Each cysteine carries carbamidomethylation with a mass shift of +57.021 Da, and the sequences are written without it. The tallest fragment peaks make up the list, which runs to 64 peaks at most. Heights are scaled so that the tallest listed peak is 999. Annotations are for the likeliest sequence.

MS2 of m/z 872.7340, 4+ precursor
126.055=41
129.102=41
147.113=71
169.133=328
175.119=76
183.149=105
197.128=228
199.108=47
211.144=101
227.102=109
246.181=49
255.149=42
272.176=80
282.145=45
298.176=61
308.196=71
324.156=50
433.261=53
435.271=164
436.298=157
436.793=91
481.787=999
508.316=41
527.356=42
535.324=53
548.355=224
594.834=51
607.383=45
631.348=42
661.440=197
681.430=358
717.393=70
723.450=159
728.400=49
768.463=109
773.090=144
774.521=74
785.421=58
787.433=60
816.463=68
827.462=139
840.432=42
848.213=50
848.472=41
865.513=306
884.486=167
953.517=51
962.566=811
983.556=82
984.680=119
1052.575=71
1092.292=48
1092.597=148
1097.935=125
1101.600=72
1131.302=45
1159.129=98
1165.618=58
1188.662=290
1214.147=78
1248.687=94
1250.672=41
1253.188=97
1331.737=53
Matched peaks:
129.102,y1-H2O+
147.113,y1+
169.133,internal-VP-CO
183.149,internal-PL-CO
197.128,internal-VP
199.108,internal-PE-CO
211.144,internal-PL
227.102,internal-PE
246.181,y2+
282.145,internal-PPS
298.176,internal-PLS
308.196,internal-PPL
324.156,internal-PEP
433.261,y9++
481.787,y10++
508.316,internal-PPLSL
527.356,y5+
535.324,internal-PGPALV
594.834,y12++
631.348,internal-PLSLGY
681.430,y7+
768.463,y8+
865.513,y9+
962.566,y10+
1188.662,y12+
Assignment: KPPSPRPGSPRVPPLSLGYGVCPEPPSPGPALVK
Match probability: 0.60
Neutral mass: 3486.907 Da

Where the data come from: Species sampled: Homo sapiens. Enzyme used for proteolysis: trypsin. Fragmentation type: HCD.